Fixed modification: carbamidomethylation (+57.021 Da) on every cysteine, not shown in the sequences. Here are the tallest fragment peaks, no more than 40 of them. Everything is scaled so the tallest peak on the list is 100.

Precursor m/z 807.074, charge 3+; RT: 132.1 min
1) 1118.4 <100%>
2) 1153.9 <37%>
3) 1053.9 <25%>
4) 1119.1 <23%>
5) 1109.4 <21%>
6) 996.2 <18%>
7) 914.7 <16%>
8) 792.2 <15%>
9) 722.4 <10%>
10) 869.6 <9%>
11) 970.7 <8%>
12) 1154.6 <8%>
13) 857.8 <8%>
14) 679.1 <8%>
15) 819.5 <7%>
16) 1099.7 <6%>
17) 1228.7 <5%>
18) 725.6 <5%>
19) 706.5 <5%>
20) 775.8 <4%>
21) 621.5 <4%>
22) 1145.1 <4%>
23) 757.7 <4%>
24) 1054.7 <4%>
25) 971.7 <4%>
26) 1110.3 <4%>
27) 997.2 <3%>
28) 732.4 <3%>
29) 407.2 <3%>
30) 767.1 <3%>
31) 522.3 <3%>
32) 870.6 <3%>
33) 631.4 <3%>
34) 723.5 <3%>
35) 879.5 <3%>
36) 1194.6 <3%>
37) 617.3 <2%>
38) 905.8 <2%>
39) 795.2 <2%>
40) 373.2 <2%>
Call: IAEDYNIPFKEETFTVDFLK (99%)
Mods: none | Elemental formula: C114H167N23O35 | Monoisotopic mass: 2418.1995 Da | Matched intensity: 81% | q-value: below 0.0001 | Protein: D-alanine aminotransferase (dat, P63511) | Protein positions: 213-232 | Species: Staphylococcus aureus | Observed mass: 2418.200 Da | Residues the ladder does not order: P8-F9, F18-K20
Ion assignments: 407.2 [y3] | 522.3 [y4] | 621.5 [y5] | 679.1 [y11²⁺] | 706.5 [b6] | 722.4 [y6] | 723.5 [y6+i] | 725.6 [b12²⁺] | 767.1 [b13-H2O²⁺] | 792.2 [y13-H2O²⁺] | 819.5 [b7] | 857.8 [y14²⁺] | 869.6 [y7] | 870.6 [y7+i] | 914.7 [y15²⁺] | 970.7 [y8] | 971.7 [y8+i] | 996.2 [y16²⁺] | 1053.9 [y17²⁺] | 1099.7 [y9] | 1109.4 [y18-H2O²⁺] | 1118.4 [y18²⁺] | 1153.9 [y19²⁺] | 1228.7 [y10]

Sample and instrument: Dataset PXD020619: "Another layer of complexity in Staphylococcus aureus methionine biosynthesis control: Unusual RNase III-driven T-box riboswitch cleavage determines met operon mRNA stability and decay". Source organism: Staphylococcus aureus subsp. aureus str. Newman. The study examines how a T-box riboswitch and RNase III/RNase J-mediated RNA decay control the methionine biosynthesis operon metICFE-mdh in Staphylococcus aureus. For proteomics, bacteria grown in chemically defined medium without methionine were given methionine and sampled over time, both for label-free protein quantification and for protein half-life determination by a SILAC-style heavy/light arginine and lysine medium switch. The protease used was trypsin. Fragmentation was carried out by CID. MS2 resolution: low (0.5 m/z tolerance).